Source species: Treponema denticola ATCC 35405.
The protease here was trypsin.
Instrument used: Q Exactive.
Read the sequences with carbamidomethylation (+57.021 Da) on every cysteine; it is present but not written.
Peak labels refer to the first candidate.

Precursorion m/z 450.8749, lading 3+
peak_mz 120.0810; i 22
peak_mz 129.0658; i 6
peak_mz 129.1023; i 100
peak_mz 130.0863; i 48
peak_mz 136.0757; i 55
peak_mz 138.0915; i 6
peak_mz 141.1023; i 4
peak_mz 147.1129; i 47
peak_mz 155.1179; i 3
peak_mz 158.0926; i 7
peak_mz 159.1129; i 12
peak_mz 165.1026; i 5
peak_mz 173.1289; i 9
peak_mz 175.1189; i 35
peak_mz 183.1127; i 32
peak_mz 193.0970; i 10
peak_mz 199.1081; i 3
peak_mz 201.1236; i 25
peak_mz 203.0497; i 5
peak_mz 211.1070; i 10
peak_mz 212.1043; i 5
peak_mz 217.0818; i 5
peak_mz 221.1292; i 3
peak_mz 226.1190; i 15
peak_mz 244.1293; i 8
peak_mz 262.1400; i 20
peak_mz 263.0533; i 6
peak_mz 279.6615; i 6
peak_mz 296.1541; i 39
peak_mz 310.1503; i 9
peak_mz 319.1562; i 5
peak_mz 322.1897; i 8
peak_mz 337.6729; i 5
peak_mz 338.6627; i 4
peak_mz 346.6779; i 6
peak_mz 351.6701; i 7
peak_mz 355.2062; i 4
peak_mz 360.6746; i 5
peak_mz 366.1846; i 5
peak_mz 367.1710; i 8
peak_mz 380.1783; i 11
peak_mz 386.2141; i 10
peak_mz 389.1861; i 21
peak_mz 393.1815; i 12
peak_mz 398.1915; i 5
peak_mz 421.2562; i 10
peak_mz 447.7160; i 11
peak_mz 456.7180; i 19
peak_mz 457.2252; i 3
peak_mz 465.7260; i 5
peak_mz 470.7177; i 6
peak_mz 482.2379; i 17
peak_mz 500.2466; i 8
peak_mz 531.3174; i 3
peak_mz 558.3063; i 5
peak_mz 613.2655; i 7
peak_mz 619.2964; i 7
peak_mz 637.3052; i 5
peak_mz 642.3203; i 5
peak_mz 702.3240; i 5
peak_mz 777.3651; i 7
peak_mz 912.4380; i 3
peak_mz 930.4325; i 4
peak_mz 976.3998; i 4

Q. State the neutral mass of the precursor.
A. Mass (neutral) 1349.603 Da, computed as (m/z − 1.00728) × 3.

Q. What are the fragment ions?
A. y1-H2O at 129.1023; imm. Y at 136.0757; y1-NH3 at 130.0863; y1 at 147.1129; a2 at 201.1236; b7-H2O++ at 389.1861; y2 at 262.1400; b4-H2O at 482.2379; y3 at 393.1815; b2-H2O at 211.1070; b5-H2O++ at 310.1503; b4 at 500.2466; y2-H2O at 244.1293; b5-H2O at 619.2964; b7-H2O at 777.3651; y5 at 613.2655; b8-H2O++ at 470.7177; b6-H2O++ at 360.6746; b7++ at 398.1915; b5 at 637.3052; b5++ at 319.1562

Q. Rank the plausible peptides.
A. EVDRHTGYMDK
Posterior probability: 0.99

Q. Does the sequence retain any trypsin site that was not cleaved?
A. Count: 1. Location: after R4.

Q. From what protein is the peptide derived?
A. Thioredoxin (trx, Q73R53), residues 86 to 96.

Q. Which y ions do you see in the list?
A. y1, y2, y3 and y5.